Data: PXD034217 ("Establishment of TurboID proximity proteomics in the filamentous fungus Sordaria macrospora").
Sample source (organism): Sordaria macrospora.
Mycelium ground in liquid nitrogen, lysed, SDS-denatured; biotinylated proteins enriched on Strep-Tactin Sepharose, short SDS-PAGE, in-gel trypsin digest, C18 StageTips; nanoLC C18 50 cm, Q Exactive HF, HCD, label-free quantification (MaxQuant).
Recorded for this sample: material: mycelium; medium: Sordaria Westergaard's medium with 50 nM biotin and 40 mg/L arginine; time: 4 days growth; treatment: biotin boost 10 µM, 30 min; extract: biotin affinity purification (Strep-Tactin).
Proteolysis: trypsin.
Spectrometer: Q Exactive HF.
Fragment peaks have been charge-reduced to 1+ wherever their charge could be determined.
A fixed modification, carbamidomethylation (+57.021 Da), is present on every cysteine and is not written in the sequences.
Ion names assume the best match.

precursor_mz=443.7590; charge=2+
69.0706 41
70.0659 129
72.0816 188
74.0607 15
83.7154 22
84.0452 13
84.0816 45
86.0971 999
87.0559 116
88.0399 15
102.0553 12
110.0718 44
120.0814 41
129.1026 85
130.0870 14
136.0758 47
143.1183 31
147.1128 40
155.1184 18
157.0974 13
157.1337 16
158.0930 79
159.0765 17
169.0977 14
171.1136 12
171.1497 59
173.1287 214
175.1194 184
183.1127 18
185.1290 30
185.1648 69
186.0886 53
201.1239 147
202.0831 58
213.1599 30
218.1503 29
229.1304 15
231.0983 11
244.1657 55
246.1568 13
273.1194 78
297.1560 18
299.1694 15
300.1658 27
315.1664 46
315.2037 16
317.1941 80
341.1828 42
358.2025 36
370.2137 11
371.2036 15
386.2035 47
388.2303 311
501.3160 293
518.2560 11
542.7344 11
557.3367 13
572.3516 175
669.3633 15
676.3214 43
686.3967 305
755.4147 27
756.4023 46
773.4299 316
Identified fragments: 86.0971: Imm-L/I, 773.4299: y8, 388.2303: y4, 686.3967: y7, 501.3160: y5, 173.1287: a2, 175.1194: y1, 572.3516: y6, 201.1239: b2, 87.0559: Imm-N, 317.1941: y3, 158.0930: y1-NH3, 273.1194: internal SNA, 202.0831: internal SN, 186.0886: internal NA, 386.2035: b4, 756.4023: y8-NH3, 315.1664: b3, 185.1290: internal AL, 300.1658: y3-NH3, 755.4147: y8-H2O, 297.1560: b3-H2O, 183.1127: b2-H2O, 157.1337: internal AL-CO, 669.3633: y7-NH3, 299.1694: internal NAL, 229.1304: y2-NH3, 371.2036: y4-NH3, 246.1568: y2
Rank 1: ISNALAAAR
Estimated probability: 99%
Other possibilities: none found
PTMs: none; Precursor mass error: +0.3 ppm; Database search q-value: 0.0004; Taxon: Sordaria macrospora; Stretches of unproven order: none